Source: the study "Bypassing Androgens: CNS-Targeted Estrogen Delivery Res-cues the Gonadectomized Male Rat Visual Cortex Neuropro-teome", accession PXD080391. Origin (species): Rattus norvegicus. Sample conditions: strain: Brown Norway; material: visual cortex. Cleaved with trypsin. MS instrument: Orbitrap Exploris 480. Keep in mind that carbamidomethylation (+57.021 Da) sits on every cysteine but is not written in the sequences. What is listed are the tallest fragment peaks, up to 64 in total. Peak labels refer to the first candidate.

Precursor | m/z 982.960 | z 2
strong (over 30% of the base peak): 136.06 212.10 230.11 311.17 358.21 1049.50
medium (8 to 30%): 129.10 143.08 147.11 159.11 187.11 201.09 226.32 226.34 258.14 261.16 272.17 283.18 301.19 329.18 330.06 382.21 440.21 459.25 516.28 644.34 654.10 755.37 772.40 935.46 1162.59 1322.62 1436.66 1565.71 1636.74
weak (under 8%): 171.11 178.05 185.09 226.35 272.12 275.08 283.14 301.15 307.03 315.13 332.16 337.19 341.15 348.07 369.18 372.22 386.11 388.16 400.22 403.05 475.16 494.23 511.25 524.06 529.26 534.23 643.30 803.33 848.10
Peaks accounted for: y1+ at 147.11, y2+ at 261.16, y3+ at 358.21, y4+ at 459.25, y5+ at 516.28, y6+ at 644.34, y7+ at 772.40, y8+ at 935.46, y9+ at 1049.50, y10+ at 1162.59, y11+ at 1322.62, y12+ at 1436.66, y13+ at 1565.71, y14+ at 1636.74, b2+ at 143.08, b3+ at 230.11, b4+ at 329.18, b5+ at 400.22, b6+ at 529.26, b7+ at 643.30, b8+ at 803.33, y1-H2O+ at 129.10, y7-NH3+ at 755.37, b3-H2O+ at 212.10, b4-H2O+ at 311.17, b5-H2O+ at 382.21, b6-H2O+ at 511.25, a4+ at 301.19, a5+ at 372.22, int. SV-CO at 159.11, int. VA at 171.11, int. SV at 187.11, int. AE at 201.09, int. ASV at 258.14, int. NC at 275.08, int. AEN at 315.13, int. NCI at 388.16, int. AENC at 475.16, int. NYQQ at 534.23
Match: AASVAENCINYQQGTPNK (prob. 99%)
Modifications: only the fixed ones
Intensity explained: 69%
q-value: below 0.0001
Protein's organism: Rattus norvegicus